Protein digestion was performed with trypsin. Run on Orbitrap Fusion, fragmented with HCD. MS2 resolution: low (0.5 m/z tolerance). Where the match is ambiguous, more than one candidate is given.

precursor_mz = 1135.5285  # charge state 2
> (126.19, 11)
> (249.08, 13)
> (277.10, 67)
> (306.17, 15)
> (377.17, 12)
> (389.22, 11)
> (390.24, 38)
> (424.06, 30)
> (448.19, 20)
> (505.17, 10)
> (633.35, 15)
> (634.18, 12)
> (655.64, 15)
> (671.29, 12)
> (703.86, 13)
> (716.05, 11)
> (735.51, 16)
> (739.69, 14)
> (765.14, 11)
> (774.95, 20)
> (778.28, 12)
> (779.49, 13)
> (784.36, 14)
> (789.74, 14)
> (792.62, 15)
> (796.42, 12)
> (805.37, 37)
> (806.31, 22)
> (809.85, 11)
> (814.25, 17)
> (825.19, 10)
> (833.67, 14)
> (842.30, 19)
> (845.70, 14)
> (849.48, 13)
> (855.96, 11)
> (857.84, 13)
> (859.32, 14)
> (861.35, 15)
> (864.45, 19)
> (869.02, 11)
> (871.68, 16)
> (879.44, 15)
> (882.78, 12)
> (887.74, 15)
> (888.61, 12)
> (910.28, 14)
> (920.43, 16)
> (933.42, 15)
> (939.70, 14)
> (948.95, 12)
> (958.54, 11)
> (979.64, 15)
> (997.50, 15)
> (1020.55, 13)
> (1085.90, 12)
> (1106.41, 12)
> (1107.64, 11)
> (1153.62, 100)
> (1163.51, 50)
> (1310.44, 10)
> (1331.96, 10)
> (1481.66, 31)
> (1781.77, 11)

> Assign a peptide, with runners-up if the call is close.
YLLVDGQGNFGSVDGDNAAAMR
Reliability: 0.99

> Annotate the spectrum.
306.17 → y2
377.17 → y3
448.19 → y4
633.35 → y6
805.37 → y8
920.43 → y9
1106.41 → y11
1163.51 → y12
1310.44 → y13
1481.66 → y15
1781.77 → y18
997.50 → y20^2
277.10 → b2
390.24 → b3
703.86 → y14-H2O^2
249.08 → a2
806.31 → y8+i

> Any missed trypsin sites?
Missed cleavages: none.